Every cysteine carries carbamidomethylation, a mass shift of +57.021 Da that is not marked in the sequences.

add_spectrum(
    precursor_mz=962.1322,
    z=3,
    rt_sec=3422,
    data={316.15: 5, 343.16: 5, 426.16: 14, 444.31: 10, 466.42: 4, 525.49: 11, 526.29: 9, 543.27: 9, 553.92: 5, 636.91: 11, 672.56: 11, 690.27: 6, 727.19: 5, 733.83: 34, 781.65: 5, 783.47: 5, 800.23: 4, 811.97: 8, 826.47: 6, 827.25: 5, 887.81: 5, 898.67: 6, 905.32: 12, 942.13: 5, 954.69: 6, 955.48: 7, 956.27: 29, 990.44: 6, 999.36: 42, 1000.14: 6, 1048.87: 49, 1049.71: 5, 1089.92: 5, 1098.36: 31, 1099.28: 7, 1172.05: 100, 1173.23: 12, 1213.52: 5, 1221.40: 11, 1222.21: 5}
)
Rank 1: EADQVFVVSTGEGARNEGAEDVAGHLAR
Reliability: 90%
Close rivals: none close
Mods: none
Formula: C120H190N38O45
Theoretical neutral mass: 2883.3747 Da
Share of listed intensity explained: 65%
Bond coverage: 10 of 27
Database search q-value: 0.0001
Precursor neutral mass: 2883.375 Da
Stretches of unproven order: E1-D3, G11-E12, A14-R28
Peak identities: 1172.05 y23++ | 1048.87 y21++ | 999.36 y20++ | 1098.36 y22++ | 956.27 precursor-H2O+++ | 426.16 b4-H2O+ | 905.32 y18++ | 1221.40 y24++ | 444.31 b4+ | 543.27 b5+ | 811.97 y16++ | 955.48 y19++ | 690.27 b6+ | 781.65 y23+++ | 783.47 y15++ | 316.15 b3+

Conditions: Sampled organism(s): Methylorubrum extorquens PA1. Experimental condition: strain: PA1; material: bacterial cells. Protein digestion was performed with trypsin. The fragmentation method was HCD, and the measurements were made on Orbitrap Fusion. Fragment tolerance: 0.5 m/z.